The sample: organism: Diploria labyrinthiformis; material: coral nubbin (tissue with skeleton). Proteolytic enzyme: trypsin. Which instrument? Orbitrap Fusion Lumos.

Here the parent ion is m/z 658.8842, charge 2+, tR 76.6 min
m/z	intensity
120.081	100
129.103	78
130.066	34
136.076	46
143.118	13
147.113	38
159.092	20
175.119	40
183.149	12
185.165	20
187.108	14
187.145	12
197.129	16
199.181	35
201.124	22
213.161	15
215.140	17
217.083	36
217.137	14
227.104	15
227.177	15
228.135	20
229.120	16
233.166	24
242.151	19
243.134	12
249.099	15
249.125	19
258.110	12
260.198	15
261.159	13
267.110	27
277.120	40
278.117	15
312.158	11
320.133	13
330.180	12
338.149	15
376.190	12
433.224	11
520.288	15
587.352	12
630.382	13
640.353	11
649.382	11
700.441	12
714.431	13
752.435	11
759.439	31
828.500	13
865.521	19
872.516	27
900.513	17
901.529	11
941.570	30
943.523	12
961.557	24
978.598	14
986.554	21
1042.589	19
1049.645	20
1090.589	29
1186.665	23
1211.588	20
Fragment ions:
175.119	y1
587.352	y5
700.441	y6
828.500	y7
941.570	y8
277.120	b2
376.190	b3
249.125	a2
120.081	Imm-F
Peptide matches:
  FEVLQLLDIAR: 99%
Chemical formula: C61H101N15O17
Precursor mass error: +2.9 ppm
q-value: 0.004
Residues whose order the peaks leave open: F1-E2, L7-A10